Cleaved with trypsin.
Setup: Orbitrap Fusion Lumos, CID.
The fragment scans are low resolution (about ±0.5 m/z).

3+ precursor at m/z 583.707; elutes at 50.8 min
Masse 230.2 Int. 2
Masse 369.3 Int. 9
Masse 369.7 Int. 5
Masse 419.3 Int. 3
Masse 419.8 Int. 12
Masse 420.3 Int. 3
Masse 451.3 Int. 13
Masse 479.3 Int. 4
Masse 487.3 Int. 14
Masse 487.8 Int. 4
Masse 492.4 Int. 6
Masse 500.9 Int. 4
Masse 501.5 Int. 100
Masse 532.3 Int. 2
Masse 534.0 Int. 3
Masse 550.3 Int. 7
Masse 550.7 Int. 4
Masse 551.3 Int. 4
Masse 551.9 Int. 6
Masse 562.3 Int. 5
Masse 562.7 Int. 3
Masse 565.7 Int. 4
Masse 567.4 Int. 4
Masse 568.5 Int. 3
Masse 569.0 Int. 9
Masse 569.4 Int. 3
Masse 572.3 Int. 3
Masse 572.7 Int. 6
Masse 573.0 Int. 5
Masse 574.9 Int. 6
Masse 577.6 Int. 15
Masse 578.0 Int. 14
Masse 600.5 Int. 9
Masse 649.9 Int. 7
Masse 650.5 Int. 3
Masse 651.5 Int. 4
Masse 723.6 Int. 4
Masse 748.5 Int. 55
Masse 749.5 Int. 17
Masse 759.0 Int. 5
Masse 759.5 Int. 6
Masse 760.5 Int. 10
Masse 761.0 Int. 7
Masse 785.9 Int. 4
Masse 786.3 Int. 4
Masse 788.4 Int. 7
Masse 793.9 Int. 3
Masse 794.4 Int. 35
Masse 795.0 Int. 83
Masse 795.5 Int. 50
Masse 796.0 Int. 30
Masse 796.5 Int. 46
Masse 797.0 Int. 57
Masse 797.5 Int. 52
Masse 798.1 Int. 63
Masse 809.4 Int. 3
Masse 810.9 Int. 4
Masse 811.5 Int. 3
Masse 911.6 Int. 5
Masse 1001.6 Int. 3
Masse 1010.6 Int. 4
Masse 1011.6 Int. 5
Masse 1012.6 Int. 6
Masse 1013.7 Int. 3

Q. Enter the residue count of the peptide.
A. Residues: 7.

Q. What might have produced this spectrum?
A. (tmtpro)-K(tmtpro)TYPTVK(tmtpro) (prob. 0.99)

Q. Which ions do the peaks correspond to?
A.
369.3 b1²⁺
419.8 b2²⁺
451.3 y1
501.5 b3²⁺
550.3 y2
578.0 precursor-H2O³⁺
600.5 b5²⁺
649.9 b6²⁺
651.5 y3
748.5 y4
749.5 y4 isotope
911.6 y5
1001.6 b3
1012.6 y6
1013.7 y6 isotope